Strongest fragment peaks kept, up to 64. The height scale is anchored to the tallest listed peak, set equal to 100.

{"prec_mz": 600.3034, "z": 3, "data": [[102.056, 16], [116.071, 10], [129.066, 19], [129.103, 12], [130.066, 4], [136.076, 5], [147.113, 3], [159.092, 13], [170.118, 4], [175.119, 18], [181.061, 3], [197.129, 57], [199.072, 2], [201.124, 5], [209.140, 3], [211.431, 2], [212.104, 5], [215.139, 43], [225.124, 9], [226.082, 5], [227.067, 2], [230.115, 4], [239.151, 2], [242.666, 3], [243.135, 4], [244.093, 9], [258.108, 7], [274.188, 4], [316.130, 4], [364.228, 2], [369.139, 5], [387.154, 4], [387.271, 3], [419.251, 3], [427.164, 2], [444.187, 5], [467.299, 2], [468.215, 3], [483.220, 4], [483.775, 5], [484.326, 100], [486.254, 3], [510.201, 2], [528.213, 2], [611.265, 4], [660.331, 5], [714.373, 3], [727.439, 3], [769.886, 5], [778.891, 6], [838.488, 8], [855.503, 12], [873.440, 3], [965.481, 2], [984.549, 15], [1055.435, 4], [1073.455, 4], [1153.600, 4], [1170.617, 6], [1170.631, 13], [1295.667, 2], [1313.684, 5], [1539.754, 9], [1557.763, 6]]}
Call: EIENE(me)WEQKDPLVR [0.90]
Mods: methylation on E5 | Chemical formula: C79H123N21O27 | Precursor mass error: -0.8 ppm | Matched intensity: 67% | Cleavages seen: 11 of 13 | Taxon: Bacillus subtilis | Observed mass: 1797.888 Da
Assignments: 175.119 is y1 +R, 274.188 is y2 +V, 387.271 is y3 +L, 484.326 is y4 +P, 242.666 is y4²⁺, 364.228 is y6²⁺ +KD, 855.503 is y7 +Q, 984.549 is y8 +E, 1170.631 is y9 +W, 1313.684 is y10 +E(me), 714.373 is y11²⁺ +N, 778.891 is y12²⁺ +E, 243.135 is b2 +EI, 467.299 is y4-NH3, 838.488 is y7-NH3, 419.251 is y7-H2O²⁺, 483.775 is y8-H2O²⁺, 1153.600 is y9-NH3, 1295.667 is y10-H2O, 1539.754 is y12-NH3, 769.886 is y12-H2O²⁺, 225.124 is b2-H2O, 468.215 is b4-H2O, 611.265 is b5-H2O, 1055.435 is b8-NH3, 102.056 is a1, 215.139 is a2, 226.082 is int(EN-H2O), 230.115 is int(NE(me)-CO), 244.093 is int(EN), 258.108 is int(NE(me)), 316.130 is int(WE), 369.139 is int(ENE(me)-H2O), 387.154 is int(ENE(me)), 444.187 is int(NE(me)W), 159.092 is immonium W

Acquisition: The sample originates from Bacillus subtilis subsp. subtilis str. 168. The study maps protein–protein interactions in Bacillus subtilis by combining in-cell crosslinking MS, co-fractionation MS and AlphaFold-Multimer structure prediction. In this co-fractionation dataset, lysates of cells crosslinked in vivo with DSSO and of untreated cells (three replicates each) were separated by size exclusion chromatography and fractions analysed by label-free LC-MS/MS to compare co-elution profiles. Experimental condition: strain: 168. Protease for the digest: trypsin. Spectrometer: Q Exactive.